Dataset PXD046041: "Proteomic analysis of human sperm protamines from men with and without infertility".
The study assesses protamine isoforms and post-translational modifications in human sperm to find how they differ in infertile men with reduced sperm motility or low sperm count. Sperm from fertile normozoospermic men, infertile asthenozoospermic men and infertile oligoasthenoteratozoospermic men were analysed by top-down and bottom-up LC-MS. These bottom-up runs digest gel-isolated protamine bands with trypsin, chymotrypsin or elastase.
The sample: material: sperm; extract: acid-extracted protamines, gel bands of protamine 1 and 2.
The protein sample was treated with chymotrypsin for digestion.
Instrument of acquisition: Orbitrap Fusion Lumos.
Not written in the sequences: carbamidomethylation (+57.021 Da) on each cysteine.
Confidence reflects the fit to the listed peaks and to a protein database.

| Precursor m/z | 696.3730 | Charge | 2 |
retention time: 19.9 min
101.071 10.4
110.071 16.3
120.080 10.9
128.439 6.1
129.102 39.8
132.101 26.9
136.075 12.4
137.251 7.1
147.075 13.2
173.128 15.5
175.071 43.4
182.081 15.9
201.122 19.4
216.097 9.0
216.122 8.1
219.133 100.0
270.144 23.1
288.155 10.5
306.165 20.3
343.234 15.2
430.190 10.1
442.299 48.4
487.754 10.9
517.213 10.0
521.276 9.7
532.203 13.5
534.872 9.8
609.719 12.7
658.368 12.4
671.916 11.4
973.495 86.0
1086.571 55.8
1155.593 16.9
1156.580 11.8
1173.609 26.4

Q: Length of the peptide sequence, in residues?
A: Residues: 13.

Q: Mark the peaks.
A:
101.07: imm Q
132.10: y1
147.08: internal SS-CO
175.07: internal SS
201.12: y2-H2O
216.10: internal SQ
219.13: y2
288.16: y3-H2O
306.17: y3
343.23: b3
430.19: internal SNDL
442.30: b4
973.50: b9
1086.57: b10
1155.59: b11-H2O
1156.58: b11-NH3
1173.61: b11

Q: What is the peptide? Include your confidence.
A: KTLVSQSNDLSSL
Confidence: firm, 99%
Could also be: -

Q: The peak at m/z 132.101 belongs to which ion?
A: The identity of the m/z 132.101 peak is y1: the last residue (L), charge 1+.

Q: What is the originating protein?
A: Sperm acrosome-associated protein 9 (SPACA9, Q96E40), residues 101 to 113.

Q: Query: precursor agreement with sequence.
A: Calculated m/z: 696.3725; error: +0.8 ppm.

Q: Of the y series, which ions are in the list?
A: y1, y2 and y3.